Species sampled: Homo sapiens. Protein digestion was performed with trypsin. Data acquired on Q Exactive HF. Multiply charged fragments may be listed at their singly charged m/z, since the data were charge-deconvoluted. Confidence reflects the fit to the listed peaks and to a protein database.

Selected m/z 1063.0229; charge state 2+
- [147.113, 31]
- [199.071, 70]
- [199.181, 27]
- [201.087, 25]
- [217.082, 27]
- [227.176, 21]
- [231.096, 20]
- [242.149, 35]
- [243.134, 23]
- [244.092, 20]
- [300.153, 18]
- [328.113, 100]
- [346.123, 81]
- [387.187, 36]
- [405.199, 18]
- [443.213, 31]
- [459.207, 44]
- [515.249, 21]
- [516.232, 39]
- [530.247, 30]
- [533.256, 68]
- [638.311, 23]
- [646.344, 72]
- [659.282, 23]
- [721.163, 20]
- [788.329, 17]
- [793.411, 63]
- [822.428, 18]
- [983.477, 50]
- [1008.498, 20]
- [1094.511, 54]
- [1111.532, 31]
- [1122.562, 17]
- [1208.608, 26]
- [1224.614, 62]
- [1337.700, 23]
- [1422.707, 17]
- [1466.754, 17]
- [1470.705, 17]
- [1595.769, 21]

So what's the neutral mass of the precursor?
The expression (m/z − 1.00728) × 2 evaluates to 2124.031 Da.

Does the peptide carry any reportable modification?
Yep: oxidation to kynurenine on W11.

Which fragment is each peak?
147.11  y1 +K
405.20  y3 +EE
533.26  y4 +Q
646.34  y5 +L
793.41  y6 +F
983.48  y7 +W(kyn)
1111.53  y8 +Q
1224.61  y9 +L
1337.70  y10 +L
1466.75  y11 +E
1595.77  y12 +E
217.08  b2 +DT
346.12  b3 +E
459.21  b4 +L
530.25  b5 +A
659.28  b6 +E
788.33  b7 +E
387.19  y3-H2O
515.25  y4-H2O
516.23  y4-NH3
1094.51  y8-NH3
199.07  b2-H2O
328.11  b3-H2O
199.18  int. LL-CO
201.09  int. AE
227.18  int. LL
231.10  int. TE
242.15  int. LQ
243.13  int. EL
443.21  int. ELAE

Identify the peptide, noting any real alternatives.
#1 DTELAEELLQW(kyn)FLQEEK | 90%

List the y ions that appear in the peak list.
y1, y3, y4, y5, y6, y7, y8, y9, y10, y11 and y12.

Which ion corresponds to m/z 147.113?
The ion observed at m/z 147.113 is y1. It represents the last residue (K), charge 1+.